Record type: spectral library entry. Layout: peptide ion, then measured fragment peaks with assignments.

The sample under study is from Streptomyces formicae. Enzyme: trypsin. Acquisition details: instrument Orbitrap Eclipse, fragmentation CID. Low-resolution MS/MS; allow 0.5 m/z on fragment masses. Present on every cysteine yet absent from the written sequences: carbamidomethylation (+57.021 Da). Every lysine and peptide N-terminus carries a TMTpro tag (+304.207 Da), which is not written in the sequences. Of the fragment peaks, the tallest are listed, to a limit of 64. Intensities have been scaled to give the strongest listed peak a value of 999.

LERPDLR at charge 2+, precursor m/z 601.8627
175.16: 11
232.13: 12
271.11: 11
288.19: 487 y2
289.20: 12
403.24: 12
404.11: 14
451.28: 35
458.25: 18
485.20: 11
485.88: 16
494.16: 12
498.33: 12
518.17: 23
523.83: 161
538.38: 79
547.38: 37 b2
549.38: 122
566.29: 27
566.92: 80
571.91: 91
574.14: 29
575.60: 231
576.03: 71
578.45: 25
580.78: 26
581.31: 116
584.29: 999
585.31: 26
587.30: 30
589.11: 26
590.13: 53
593.00: 466 precursor-H2O(2+)
617.36: 22
619.75: 16
634.20: 13
642.62: 17
643.32: 14
652.35: 11
656.38: 24 y5
665.30: 23
700.27: 18
700.79: 14
703.41: 19
708.63: 21
709.89: 11
719.21: 11
752.36: 10
785.56: 11
789.34: 12
824.42: 21
871.55: 18
915.52: 973 b5
916.44: 41 b5 M+1
916.99: 14
971.44: 13
1028.58: 25 b6
1042.55: 40
1043.27: 12
1044.44: 12
1045.58: 26
1046.59: 52
1047.52: 23
1048.60: 16
ID confidence: fairly confident

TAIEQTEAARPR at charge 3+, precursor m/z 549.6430
240.03: 44
272.15: 127 y2
285.64: 204 y5(2+)
286.13: 39
341.15: 31
350.20: 41 y6(2+)
360.04: 52
400.70: 35 y7(2+)
411.19: 35
447.24: 34
455.71: 75
456.25: 56
464.78: 404 y8(2+)
465.34: 107
465.74: 64
474.72: 45 b6(2+)
477.30: 137 b2
478.25: 43 b2 M+1
482.28: 81 y4-NH3
514.49: 29
514.92: 36
523.79: 32
528.31: 61
529.09: 44
529.46: 40
529.81: 56
530.29: 51 b7-H2O(2+)
532.03: 58
534.97: 134
535.52: 85
537.95: 54
543.81: 501 precursor-H2O(3+)
553.27: 56
570.36: 90 y5
590.43: 306 b3
591.48: 40 b3 M+1
621.34: 42 y11(2+)
682.37: 122 y6-NH3
688.59: 323 b10(2+)
699.36: 65 y6
709.34: 60
719.41: 335 b4
720.33: 74 b4 M+1
736.72: 67
737.02: 60 b11(2+)
737.41: 107
743.37: 150
743.91: 513
744.38: 189
744.82: 269
745.38: 576
745.86: 842
746.35: 999
746.90: 556
747.51: 123
758.35: 62
759.39: 100
759.88: 58
760.35: 89
783.38: 94 y7-NH3
800.49: 59 y7
847.50: 56 b5
928.44: 29 y8
1077.54: 75 b7
ID confidence: confident